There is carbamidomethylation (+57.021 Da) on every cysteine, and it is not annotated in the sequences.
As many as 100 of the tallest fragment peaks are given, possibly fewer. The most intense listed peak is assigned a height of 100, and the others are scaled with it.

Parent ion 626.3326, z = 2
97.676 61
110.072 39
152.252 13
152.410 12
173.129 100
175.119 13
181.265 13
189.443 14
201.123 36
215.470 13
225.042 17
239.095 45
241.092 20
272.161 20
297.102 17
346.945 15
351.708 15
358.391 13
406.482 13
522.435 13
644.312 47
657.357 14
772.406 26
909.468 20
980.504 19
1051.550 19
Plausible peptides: {"TVAAHKGEWPR": "high, 99%"}
PTMs: none
Theoretical neutral mass: 1250.6520 Da
Error: -1.1 ppm
Intensity explained: 52%
Source protein: Uncharacterized protein (LtaPh_3510900, A0A640KU04)
Stretches of unproven order: T1-V2, G7-W9
Annotated peaks: 110.072: immonium H | 173.129: a2 | 175.119: y1 | 201.123: b2 | 272.161: b3 | 644.312: y5 | 772.406: y6 | 909.468: y7 | 980.504: b9 | 1051.550: y9

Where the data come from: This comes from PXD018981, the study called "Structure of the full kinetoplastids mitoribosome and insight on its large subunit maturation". The study's record names Leishmania tarentolae and Trypanosoma cruzi cruzi. The protease used was trypsin. Recorded with HCD fragmentation (instrument: Q Exactive).